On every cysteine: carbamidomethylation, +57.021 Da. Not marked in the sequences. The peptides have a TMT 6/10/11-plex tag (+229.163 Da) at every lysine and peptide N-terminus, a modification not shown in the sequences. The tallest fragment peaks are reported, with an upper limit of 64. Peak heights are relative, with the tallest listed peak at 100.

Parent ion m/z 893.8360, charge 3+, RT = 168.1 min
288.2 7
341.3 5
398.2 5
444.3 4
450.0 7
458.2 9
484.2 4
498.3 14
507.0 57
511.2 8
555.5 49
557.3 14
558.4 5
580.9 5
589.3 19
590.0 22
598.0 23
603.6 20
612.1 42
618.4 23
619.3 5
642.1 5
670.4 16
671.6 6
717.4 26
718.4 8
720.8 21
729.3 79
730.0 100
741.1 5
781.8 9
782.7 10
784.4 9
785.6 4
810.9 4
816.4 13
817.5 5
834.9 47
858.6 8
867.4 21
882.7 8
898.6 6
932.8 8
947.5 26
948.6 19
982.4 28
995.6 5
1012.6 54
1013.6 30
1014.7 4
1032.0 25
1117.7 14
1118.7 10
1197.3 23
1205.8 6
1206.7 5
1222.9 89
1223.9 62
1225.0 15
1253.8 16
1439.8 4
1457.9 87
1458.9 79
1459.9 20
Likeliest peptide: TLLLNNNPIPNEGIMVVCGLLR, 0.99
Calculated mass: 2678.4815 Da; Precursor mass error: +1.8 ppm; Share of listed intensity explained: 71%; Bonds covered: 15 of 21; Source protein: Ubiquitinconjugating enzyme subfamily protein (PAPYR_6789, A0ABQ8UK41); Protein positions: 1300-1321; Taxon: Paratrimastix pyriformis; Neutral mass: 2678.486 Da; Order not fixed by the main ion series: T1-L2, P10-E12, G13-I14, G19-L20, L21-R22
What each peak is:
288.2 7 y2
341.3 5 ?
398.2 5 ?
444.3 4 b2
450.0 7 ?
458.2 9 y4
484.2 4 ?
498.3 14 ?
507.0 57 b7(2+)
511.2 8 ?
555.5 49 b8(2+)
557.3 14 b3
558.4 5 b3 13C
580.9 5 ?
589.3 19 ?
590.0 22 ?
598.0 23 ?
603.6 20 ?
612.1 42 b9(2+)
618.4 23 y5
619.3 5 y5 13C
642.1 5 ?
670.4 16 b4
671.6 6 b4 13C
717.4 26 y6
718.4 8 y6 13C
720.8 21 ?
729.3 79 y13(2+)
730.0 100 ?
741.1 5 ?
781.8 9 b12(2+)
782.7 10 ?
784.4 9 b5
785.6 4 ?
810.9 4 ?
816.4 13 y7
817.5 5 y7 13C
834.9 47 y15(2+)
858.6 8 ?
867.4 21 b14(2+)
882.7 8 y16-H2O(2+)
898.6 6 b6
932.8 8 b15(2+)
947.5 26 y8
948.6 19 ?
982.4 28 b16(2+)
995.6 5 b7-NH3
1012.6 54 b7
1013.6 30 b7 13C
1014.7 4 ?
1032.0 25 b17(2+)
1117.7 14 y10
1118.7 10 ?
1197.3 23 ?
1205.8 6 b9-NH3
1206.7 5 b9-NH3 13C
1222.9 89 b9
1223.9 62 b9 13C
1225.0 15 ?
1253.8 16 ?
1439.8 4 y13-H2O
1457.9 87 y13
1458.9 79 y13 13C
1459.9 20 ?

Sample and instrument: The sample under study is from Paratrimastix pyriformis. Recorded for this sample: material: cells; tmt channels: differential centrifugation subcellular fractions (LOPIT). Digestion enzyme: trypsin. Instrument: Orbitrap Fusion (fragmentation by CID). Fragment masses are of low resolution, good to about 0.5 m/z.